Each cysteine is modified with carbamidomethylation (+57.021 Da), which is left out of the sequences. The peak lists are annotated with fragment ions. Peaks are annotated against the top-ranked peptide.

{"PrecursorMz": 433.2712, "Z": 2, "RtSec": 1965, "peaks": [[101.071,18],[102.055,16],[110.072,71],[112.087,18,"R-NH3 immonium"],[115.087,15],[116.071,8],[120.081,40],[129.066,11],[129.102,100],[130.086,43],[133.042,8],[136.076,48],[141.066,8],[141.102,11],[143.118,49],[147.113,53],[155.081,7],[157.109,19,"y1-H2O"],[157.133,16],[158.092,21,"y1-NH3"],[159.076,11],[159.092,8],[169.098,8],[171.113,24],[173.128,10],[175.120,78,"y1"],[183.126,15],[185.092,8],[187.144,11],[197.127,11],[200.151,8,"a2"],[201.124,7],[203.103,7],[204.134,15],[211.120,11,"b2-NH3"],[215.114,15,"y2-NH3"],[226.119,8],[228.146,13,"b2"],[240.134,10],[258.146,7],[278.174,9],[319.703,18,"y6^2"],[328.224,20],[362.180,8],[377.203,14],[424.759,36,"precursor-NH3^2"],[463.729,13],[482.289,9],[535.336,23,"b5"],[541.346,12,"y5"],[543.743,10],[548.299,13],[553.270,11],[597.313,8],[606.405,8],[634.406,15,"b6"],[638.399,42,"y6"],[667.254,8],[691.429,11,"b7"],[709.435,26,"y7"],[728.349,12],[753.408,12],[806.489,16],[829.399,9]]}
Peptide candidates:
1. RAPPLVGR	99%
Modified residues: none; Formula: C38H68N14O9; Precursor mass error: -1.8 ppm; Protein: Sideroflexin-2 (Sfxn2, Q925N2); Residues: 170-177; Stretches of unproven order: P4-L5

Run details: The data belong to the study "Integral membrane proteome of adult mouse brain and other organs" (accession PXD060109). Sample: Mus musculus. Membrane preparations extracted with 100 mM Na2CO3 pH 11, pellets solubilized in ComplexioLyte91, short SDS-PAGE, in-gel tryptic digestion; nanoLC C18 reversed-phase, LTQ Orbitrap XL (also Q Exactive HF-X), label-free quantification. The sample: genotype: wild type; material: lung; extract: integral membrane fraction (carbonate-extracted); time: adult. Proteolysis: trypsin.